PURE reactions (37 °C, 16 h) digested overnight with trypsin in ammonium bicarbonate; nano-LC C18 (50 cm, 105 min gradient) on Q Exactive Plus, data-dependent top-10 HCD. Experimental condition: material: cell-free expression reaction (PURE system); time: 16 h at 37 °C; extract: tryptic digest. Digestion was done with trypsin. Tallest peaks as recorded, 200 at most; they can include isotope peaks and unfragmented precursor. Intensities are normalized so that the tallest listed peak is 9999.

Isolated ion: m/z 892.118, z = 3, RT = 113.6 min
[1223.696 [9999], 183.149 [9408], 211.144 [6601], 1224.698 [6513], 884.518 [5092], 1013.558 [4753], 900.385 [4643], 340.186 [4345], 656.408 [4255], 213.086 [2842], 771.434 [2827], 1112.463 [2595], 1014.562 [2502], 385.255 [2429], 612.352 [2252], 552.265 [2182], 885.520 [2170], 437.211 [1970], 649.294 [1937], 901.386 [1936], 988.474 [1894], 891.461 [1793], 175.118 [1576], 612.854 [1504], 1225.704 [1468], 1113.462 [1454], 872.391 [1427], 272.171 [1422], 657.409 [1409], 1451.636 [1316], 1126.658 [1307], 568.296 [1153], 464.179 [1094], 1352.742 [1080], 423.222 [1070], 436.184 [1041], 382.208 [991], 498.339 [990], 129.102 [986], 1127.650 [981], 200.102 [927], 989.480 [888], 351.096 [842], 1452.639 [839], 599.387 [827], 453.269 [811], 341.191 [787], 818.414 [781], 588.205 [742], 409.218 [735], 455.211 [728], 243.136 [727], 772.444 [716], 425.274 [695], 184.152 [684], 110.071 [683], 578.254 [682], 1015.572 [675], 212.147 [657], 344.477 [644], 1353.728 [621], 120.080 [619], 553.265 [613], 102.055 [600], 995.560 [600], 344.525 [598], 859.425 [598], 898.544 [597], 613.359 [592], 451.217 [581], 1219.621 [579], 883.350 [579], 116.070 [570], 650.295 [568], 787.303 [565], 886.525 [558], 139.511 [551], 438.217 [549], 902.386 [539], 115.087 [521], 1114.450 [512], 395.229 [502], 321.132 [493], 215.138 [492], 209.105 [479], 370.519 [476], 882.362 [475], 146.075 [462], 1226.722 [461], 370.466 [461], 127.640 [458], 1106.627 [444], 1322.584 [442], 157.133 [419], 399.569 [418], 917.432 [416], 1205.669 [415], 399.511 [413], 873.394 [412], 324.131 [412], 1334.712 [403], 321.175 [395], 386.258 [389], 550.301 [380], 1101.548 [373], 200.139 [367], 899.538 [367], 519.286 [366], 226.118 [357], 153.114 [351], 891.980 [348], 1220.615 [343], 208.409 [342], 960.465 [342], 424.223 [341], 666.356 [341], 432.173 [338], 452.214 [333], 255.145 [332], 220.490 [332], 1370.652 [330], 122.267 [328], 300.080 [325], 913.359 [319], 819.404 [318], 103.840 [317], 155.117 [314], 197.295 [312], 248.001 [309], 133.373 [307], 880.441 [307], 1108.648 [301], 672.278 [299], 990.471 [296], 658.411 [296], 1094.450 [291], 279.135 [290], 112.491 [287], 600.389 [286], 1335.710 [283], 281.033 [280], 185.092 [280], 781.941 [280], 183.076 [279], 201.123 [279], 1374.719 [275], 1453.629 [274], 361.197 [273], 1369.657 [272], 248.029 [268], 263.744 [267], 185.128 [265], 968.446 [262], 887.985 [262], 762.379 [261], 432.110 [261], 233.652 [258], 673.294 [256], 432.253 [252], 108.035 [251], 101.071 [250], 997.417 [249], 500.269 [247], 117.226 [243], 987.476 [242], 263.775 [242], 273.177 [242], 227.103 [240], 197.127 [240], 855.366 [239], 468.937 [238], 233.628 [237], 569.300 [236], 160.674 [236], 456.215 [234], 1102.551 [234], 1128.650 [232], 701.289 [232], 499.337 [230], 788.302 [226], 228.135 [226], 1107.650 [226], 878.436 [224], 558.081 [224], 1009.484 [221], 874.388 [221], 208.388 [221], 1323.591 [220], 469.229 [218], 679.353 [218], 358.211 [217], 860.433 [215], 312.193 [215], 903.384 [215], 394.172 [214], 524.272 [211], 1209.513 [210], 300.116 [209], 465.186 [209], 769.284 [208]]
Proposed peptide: AQC[Trioxidation]LAHDLPDPLEPLEIDGTLLPR
How sure: 90%
Mods: trioxidation on C3
Chemical formula: C116H188N30O40S
Monoisotopic mass: 2673.3320 Da
Source protein: Glycerol-3-phosphate acyltransferase (plsB, P58130)
Protein positions: 58-81
Measured neutral mass: 2673.332 Da
Order taken from the database: A1-Q2, A5-H6, P9-D10, P14-L15
Marked peaks: 175.118 is y1 | 272.171 is y2 | 385.255 is y3 | 498.339 is y4 | 599.387 is y5 | 656.408 is y6 | 771.434 is y7 | 884.518 is y8 | 1013.558 is y9 | 1223.696 is y11 | 612.352 is y11++ | 1352.742 is y12 | 781.941 is y14++ | 887.985 is y16++ | 200.102 is b2 | 351.096 is b3 | 464.179 is b4 | 672.278 is b6 | 787.303 is b7 | 900.385 is b8 | 1112.463 is b10 | 1209.513 is b11 | 1451.636 is b13 | 255.145 is y2-NH3 | 183.076 is b2-NH3 | 769.284 is b7-H2O | 1094.450 is b10-H2O | 436.184 is a4 | 872.391 is a8 | 157.133 is LA-CO internal | 183.149 is LP-CO internal | 185.092 is PD-CO internal | 185.128 is LA internal | 197.127 is TL-H2O internal | 209.105 is AH internal | 211.144 is LP internal | 213.086 is PD internal | 215.138 is TL internal | 227.103 is EP internal | 324.131 is AHD internal | 340.186 is PLE internal | 423.222 is LPDP internal | 425.274 is TLLP internal | 437.211 is LAHD internal | 453.269 is LEPL internal | 455.211 is DPLE internal | 469.229 is EPLE internal | 552.265 is PDPLE internal | 568.296 is PLEID internal | 101.071 is imm. Q | 102.055 is imm. E | 110.071 is imm. H | 184.152 is LP-CO internal 13C | 212.147 is LP internal 13C | 273.177 is y2 13C | 341.191 is PLE internal 13C | 386.258 is y3 13C | 424.223 is LPDP internal 13C | 438.217 is LAHD internal 13C | 456.215 is DPLE internal 13C | 465.186 is b4 13C | 553.265 is PDPLE internal 13C | 569.300 is PLEID internal 13C | 600.389 is y5 13C | 612.854 is y11++ 13C | 613.359 is y11++ 13C2 | 657.409 is y6 13C | 658.411 is y6 13C2 | 772.444 is y7 13C | 788.302 is b7 13C | 873.394 is a8 13C | 885.520 is y8 13C | 886.525 is y8 13C2 | 901.386 is b8 13C | 902.386 is b8 13C2 | 903.384 is b8 13C3 | 1014.562 is y9 13C | 1015.572 is y9 13C2 | 1113.462 is b10 13C | 1224.698 is y11 13C | 1225.704 is y11 13C2 | 1452.639 is b13 13C